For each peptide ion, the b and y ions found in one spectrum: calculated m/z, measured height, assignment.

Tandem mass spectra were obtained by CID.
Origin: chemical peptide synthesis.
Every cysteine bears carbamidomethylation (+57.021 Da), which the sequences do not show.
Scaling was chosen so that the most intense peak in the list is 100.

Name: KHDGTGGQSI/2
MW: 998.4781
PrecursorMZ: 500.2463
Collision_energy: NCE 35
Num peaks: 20
219.134 27 y_2
266.161 17 b_2
327.154 3 b_7(2+)
347.193 2 y_3
381.188 14 b_3
391.183 17 b_8(2+)
404.214 5 y_4
434.699 100 b_9(2+)
436.199 4 y_9(2+)
438.210 2 b_4
461.235 4 y_5
539.257 8 b_5
562.283 2 y_6
596.279 6 b_6
619.305 11 y_7
653.300 5 b_7
734.332 20 y_8
781.359 46 b_8
868.391 7 b_9
871.390 3 y_9

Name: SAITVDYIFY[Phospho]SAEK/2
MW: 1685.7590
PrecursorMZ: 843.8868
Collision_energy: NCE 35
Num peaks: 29
272.160 4 b_3
276.155 2 y_2
347.193 4 y_3
373.208 9 b_4
434.225 26 y_4
469.207 3 y_7(2+)
472.277 8 b_5
550.739 4 y_8(2+)
587.304 11 b_6
608.252 2 y_9(2+)
657.786 11 y_10(2+)
677.254 40 y_5
708.310 21 y_11(2+)
750.367 16 b_7
764.852 27 y_12(2+)
800.371 13 y_13(2+)
824.323 83 y_6
863.451 8 b_8
937.407 55 y_7
1010.519 14 b_9
1100.470 49 y_8
1215.497 100 y_9
1253.549 16 b_10
1314.565 30 y_10
1340.581 4 b_11
1411.618 3 b_12
1415.613 40 y_11
1528.697 2 y_12
1540.661 13 b_13

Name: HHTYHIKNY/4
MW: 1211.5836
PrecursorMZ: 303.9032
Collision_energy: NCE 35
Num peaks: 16
138.066 11 b_2(2+)
182.081 19 y_1
226.103 28 b_5(3+)
269.155 24 y_4(2+)
275.125 9 b_2
296.124 3 y_2
313.496 9 y_7(3+)
337.685 3 y_5(2+)
338.651 59 b_5(2+)
344.510 100 b_8(3+)
419.216 5 y_6(2+)
424.219 8 y_3
459.241 11 b_7(2+)
469.740 11 y_7(2+)
537.303 3 y_4
539.236 1 b_4

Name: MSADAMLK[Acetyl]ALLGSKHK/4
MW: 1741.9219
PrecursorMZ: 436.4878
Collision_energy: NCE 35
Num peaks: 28
147.113 2 y_1
219.080 4 b_2
261.501 1 y_7(3+)
278.664 2 y_5(2+)
284.172 2 y_2
290.117 2 b_3
335.206 3 y_6(2+)
341.882 15 y_9(3+)
379.577 39 y_10(3+)
391.748 9 y_7(2+)
405.144 3 b_4
423.257 8 y_11(3+)
427.266 91 y_8(2+)
445.709 7 b_8(2+)
446.936 3 y_12(3+)
476.181 30 b_5
481.228 2 b_9(2+)
508.957 12 y_14(3+)
512.319 100 y_9(2+)
532.946 3 b_15(3+)
537.770 46 b_10(2+)
556.320 1 y_5
568.861 73 y_10(2+)
607.221 27 b_6
634.381 3 y_11(2+)
669.900 3 y_12(2+)
720.305 5 b_7
727.413 14 y_13(2+)

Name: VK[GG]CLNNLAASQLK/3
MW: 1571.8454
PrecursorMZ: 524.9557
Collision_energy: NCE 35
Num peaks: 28
260.197 2 y_2
273.666 3 y_5(2+)
309.184 3 y_6(2+)
342.214 5 b_2
365.189 1 b_5(2+)
365.727 4 y_7(2+)
388.255 2 y_3
422.211 9 b_6(2+)
422.748 8 y_8(2+)
475.287 13 y_4
478.753 97 b_7(2+)
479.769 6 y_9(2+)
502.244 2 b_3
514.271 30 b_8(2+)
536.311 2 y_10(2+)
546.325 39 y_5
549.790 5 b_9(2+)
593.306 4 b_10(2+)
615.328 3 b_4
616.327 6 y_11(2+)
617.362 100 y_6
657.335 5 b_11(2+)
713.877 13 b_12(2+)
729.371 10 b_5
730.446 9 y_7
737.396 5 y_12(2+)
843.414 4 b_6
844.489 3 y_8

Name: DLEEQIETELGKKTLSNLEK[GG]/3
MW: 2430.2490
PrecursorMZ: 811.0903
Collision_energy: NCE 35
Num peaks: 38
229.118 6 b_2
261.156 54 y_1
358.161 30 b_3
390.198 14 y_2
409.224 1 y_6(2+)
459.748 4 y_7(2+)
487.203 24 b_4
503.282 12 y_3
523.796 4 y_8(2+)
587.843 8 y_9(2+)
615.262 26 b_5
616.354 37 y_10(2+)
617.325 17 y_4
672.896 22 y_11(2+)
693.343 5 b_12(2+)
704.357 30 y_5
728.346 34 b_6
737.417 16 y_12(2+)
757.391 8 b_13(2+)
787.941 27 y_13(2+)
817.441 8 y_6
857.389 16 b_7
864.457 15 b_15(2+)
907.973 17 b_16(2+)
918.489 21 y_7
958.436 9 b_8
964.994 100 b_17(2+)
1021.536 30 b_18(2+)
1046.584 25 y_8
1086.057 58 b_19(2+)
1102.076 5 y_18(2+)
1174.679 2 y_9
1200.563 16 b_10
1231.700 5 y_10
1257.584 6 b_11
1344.785 2 y_11
1385.679 3 b_12
1814.938 1 b_16

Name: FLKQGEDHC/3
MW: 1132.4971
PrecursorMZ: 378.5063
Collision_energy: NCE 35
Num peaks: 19
179.048 7 y_1
195.131 1 b_3(2+)
259.160 30 b_4(2+)
261.160 14 b_2
280.592 2 y_4(2+)
287.671 5 b_5(2+)
309.103 8 y_5(2+)
316.107 2 y_2
352.192 5 b_6(2+)
373.132 29 y_6(2+)
389.255 3 b_3
431.134 8 y_3
437.180 100 y_7(2+)
478.235 8 b_8(2+)
493.722 64 y_8(2+)
517.313 13 b_4
560.177 3 y_4
617.198 4 y_5
745.257 3 y_6

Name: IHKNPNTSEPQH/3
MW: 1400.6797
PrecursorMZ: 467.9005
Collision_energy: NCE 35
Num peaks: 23
156.077 17 y_1
251.150 31 b_2
295.674 2 b_5(2+)
349.659 3 y_6(2+)
352.696 5 b_6(2+)
381.188 24 y_3
403.219 7 b_7(2+)
406.680 2 y_7(2+)
446.735 10 b_8(2+)
455.207 10 y_8(2+)
493.288 10 b_4
510.231 3 y_4
511.257 22 b_9(2+)
512.228 9 y_9(2+)
559.783 7 b_10(2+)
576.276 100 y_10(2+)
590.341 2 b_5
597.263 19 y_5
623.812 72 b_11(2+)
644.805 22 y_11(2+)
698.310 12 y_6
909.406 3 y_8
1021.506 2 b_9

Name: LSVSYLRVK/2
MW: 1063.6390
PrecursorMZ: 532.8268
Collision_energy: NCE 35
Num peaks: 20
201.123 10 b_2
246.181 4 y_2
300.192 4 b_3
339.719 5 y_5(2+)
383.235 15 y_6(2+)
387.224 8 b_4
402.282 18 y_3
410.240 1 b_7(2+)
432.769 88 y_7(2+)
459.774 4 b_8(2+)
476.285 65 y_8(2+)
515.366 62 y_4
550.287 4 b_5
663.371 2 b_6
678.430 43 y_5
765.462 100 y_6
819.472 13 b_7
864.530 31 y_7
918.541 18 b_8
951.562 11 y_8

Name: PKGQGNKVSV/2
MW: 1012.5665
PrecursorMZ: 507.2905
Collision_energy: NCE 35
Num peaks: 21
205.118 19 y_2
226.155 29 b_2
234.632 2 b_5(2+)
283.176 5 b_3
304.187 3 y_3
355.701 8 b_7(2+)
394.717 7 y_8(2+)
405.235 88 b_8(2+)
411.235 7 b_4
432.282 14 y_4
448.751 100 b_9(2+)
458.764 36 y_9(2+)
468.257 17 b_5
582.299 10 b_6
603.346 10 y_6
710.394 27 b_7
731.405 3 y_7
788.426 64 y_8
809.463 24 b_8
896.495 3 b_9
916.521 3 y_9

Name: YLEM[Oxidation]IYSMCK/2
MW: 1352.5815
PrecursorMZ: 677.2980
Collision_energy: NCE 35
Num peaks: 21
277.155 24 b_2
307.143 16 y_2
344.643 3 y_5(2+)
401.185 1 y_6(2+)
406.197 10 b_3
438.184 21 y_3
474.703 2 y_7(2+)
525.216 97 y_4
539.224 24 y_8(2+)
553.233 21 b_4
595.766 9 y_9(2+)
666.317 36 b_5
688.279 84 y_5
801.363 39 y_6
829.380 39 b_6
916.412 8 b_7
948.399 49 y_7
1047.453 11 b_8
1077.441 100 y_8
1190.525 6 y_9
1207.483 11 b_9